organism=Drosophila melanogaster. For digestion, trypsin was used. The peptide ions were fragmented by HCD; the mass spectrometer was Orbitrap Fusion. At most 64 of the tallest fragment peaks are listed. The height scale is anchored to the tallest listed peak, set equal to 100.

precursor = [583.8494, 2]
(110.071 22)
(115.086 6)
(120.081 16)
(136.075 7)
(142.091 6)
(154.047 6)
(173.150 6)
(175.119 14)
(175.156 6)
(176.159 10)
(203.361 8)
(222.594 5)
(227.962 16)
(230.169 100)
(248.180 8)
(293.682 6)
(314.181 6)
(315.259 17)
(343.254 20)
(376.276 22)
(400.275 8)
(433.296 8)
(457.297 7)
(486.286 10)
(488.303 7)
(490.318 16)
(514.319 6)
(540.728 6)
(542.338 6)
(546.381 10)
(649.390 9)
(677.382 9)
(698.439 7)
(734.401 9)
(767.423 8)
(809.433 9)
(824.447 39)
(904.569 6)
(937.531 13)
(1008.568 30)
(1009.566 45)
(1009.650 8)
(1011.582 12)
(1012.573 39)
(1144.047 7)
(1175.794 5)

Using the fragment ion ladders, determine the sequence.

At charge 2+, a precursor m/z of 583.8494 gives a neutral mass of 1165.684 Da.

Series: y; read from: C-terminus; start: water plus a proton (19.018):
y1 376.276: +357.258 = K(+229.16)
y2 433.296: +57.020 = G
y3 490.318: +57.022 = G
y? 767.423: +277.105 = a mass that would fit N + Y
y? 824.447: +57.024 = G
From the final y ion to the whole peptide (MH+): 342.24 = L/I with the terminal +229.16

With a proton (1.007) as the starting point, the b ladder from the N-terminus reads:
b1 343.254: +342.247 = L/I with the terminal +229.16
b2 400.275: +57.021 = G
b3 457.297: +57.022 = G
b4 514.319: +57.022 = G
b5 677.382: +163.063 = Y
b6 734.401: +57.019 = G
Final b -> MH+ less water: 414.28 = a mass that would fit G + K(+229.16)

The peptide [TMT6plex]-IGGGYGGK[TMT6plex] is the match, with a theoretical mass of 1165.686 Da. Note that the steps do not separate L from I.

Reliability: confident, 99%
Fragment assignments:
- 376.276: y(1)
- 433.296: y(2)
- 490.318: y(3)
- 767.423: y(6)
- 824.447: y(7)
- 343.254: b(1)
- 400.275: b(2)
- 457.297: b(3)
- 514.319: b(4)
- 677.382: b(5)
- 734.401: b(6)
- 315.259: a(1)
- 649.390: a(5)
- 136.075: immonium Y
- 230.169: cleaved tag